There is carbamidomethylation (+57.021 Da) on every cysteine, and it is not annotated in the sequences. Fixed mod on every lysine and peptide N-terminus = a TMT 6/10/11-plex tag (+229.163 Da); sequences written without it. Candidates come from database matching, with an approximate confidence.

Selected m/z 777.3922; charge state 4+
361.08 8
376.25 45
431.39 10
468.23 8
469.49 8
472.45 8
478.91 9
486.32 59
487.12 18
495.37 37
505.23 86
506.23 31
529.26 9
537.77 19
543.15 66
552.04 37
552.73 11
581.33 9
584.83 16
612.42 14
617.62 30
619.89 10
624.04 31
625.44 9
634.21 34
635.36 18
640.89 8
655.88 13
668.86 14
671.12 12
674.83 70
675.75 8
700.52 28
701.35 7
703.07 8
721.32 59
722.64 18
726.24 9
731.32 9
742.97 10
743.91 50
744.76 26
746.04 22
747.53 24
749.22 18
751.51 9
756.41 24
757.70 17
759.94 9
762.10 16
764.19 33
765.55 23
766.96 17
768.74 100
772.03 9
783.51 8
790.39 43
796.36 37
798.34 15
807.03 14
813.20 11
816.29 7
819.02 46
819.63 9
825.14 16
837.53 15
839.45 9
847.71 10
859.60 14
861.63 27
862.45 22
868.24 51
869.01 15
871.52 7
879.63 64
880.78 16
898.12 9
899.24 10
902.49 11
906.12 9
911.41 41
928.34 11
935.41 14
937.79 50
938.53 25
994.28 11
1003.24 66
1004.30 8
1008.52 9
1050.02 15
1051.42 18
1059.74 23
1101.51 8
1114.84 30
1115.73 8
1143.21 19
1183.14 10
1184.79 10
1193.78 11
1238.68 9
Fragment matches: y4^2 (361.08), y1 (376.25), b2 (468.23), b7^2 (495.37), y2 (505.23), y2 iso1 (506.23), b8^2 (552.04), b3 (581.33), y3 (634.21), y3 iso1 (635.36), b10^2 (674.83), y4 (721.32), b11^2 (756.41), b17^3 (796.36), y10^2 (798.34), b19^3 (868.24), b20^3 (911.41), b12^2 (935.41), y12^2 (937.79), y13^2 (1003.24), y7 (1008.52), b14^2 (1050.02), y14^2 (1059.74), b15^2 (1114.84), b16^2 (1143.21), b17^2 (1193.78)
Peptide call: THIYSGTLMDYKDDEGTSEEK [99%]
Modifications: only the fixed ones
Chemical formula: C126[13C]12H215N28[15N]3O47S
Calculated mass: 3105.5421 Da
Precursor mass error: -0.8 ppm
Cleavages seen: 15 of 20
From protein: Tyrosine-protein kinase JAK1 (JAK1, P23458)
Protein positions: 595-615
Organism: Homo sapiens
Observed mass: 3105.540 Da
Order not shown by the fragments: T1-H2, Y4-T7

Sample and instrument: Species: Homo sapiens. Digestion was done with trypsin. Spectra were acquired by CID fragmentation; the instrument was Orbitrap Fusion. MS2 resolution: low (0.5 m/z tolerance).